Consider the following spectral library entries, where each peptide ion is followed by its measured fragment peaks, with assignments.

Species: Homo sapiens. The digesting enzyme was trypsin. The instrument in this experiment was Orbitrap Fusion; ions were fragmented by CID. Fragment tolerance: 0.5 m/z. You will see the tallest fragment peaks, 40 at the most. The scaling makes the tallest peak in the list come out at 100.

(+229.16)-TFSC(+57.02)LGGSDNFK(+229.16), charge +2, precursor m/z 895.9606
376.36	25	y1
565.26	14	b3
637.33	100	y3
697.39	14	a4
725.36	39	b4
787.33	12	?
805.75	13	?
820.75	12	?
838.38	53	b5
839.38	13	?
846.86	18	?
850.40	17	?
854.33	18	?
856.52	18	?
861.14	13	?
863.16	75	?
864.55	22	?
865.39	22	?
866.93	14	?
869.12	19	?
872.58	14	?
873.86	27	?
874.74	61	?
878.16	67	?
879.78	17	?
880.85	14	?
887.07	63	precursor-H2O(2+)
952.60	13	b7
953.52	53	y7
1066.66	23	y8
1154.62	95	b9
1226.66	14	y9
1311.79	21	?
1313.88	26	y10
1415.79	13	b11
1460.86	21	y11
1561.88	16	?
1633.94	17	?
1635.93	26	?
1636.94	51	?
Probability: 99%

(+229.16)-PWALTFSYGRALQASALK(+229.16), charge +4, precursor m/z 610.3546
376.26	32	y1
377.27	6	y1+i
489.37	41	y2
490.42	8	y2+i
531.77	5	?
560.44	8	y3
574.53	15	?
583.88	4	?
587.26	4	?
589.28	7	?
590.36	3	?
592.31	6	?
593.42	5	?
594.79	7	?
595.82	3	?
598.32	24	?
600.31	3	?
601.64	8	?
621.28	35	?
622.46	5	?
627.27	9	b9(2+)
639.00	3	?
644.98	100	?
647.46	3	y4
650.85	19	?
682.60	3	?
688.70	45	?
697.67	4	?
712.07	5	?
733.94	6	?
740.65	5	b11(2+)
762.06	3	?
797.20	14	b12(2+)
798.59	3	b5
861.32	11	b13(2+)
896.76	6	b14(2+)
931.41	10	b15-H2O(2+) or b15-NH3(2+)
940.23	3	b15(2+)
966.99	8	?
976.00	11	b16(2+)
Probability: 99%

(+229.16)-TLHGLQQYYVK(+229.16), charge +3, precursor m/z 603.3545
248.34	9	?
319.90	11	b4(2+) or y3(2+)
376.28	46	y1
377.25	7	y1+i
440.45	35	b6(2+)
449.02	10	?
456.12	10	?
475.34	45	y2
476.40	11	y2+i
490.40	12	?
504.53	100	b7(2+)
520.30	6	y6-H2O(2+)
521.12	7	?
572.10	39	?
577.20	9	?
581.32	14	b3
582.77	23	?
585.08	7	?
586.06	99	y7(2+) or b8(2+)
589.04	6	?
591.39	12	?
592.33	8	?
594.60	16	?
597.65	18	precursor-H2O(3+)
638.33	55	b4 or y3
639.31	17	?
653.66	16	?
659.28	9	?
667.65	55	b9(2+)
716.92	17	b10(2+)
717.65	14	?
744.03	9	?
751.79	22	?
781.19	9	?
801.45	30	y4
802.48	13	y4+i
848.46	6	?
879.56	8	b6
901.53	6	?
929.57	12	y5
Probability: 99%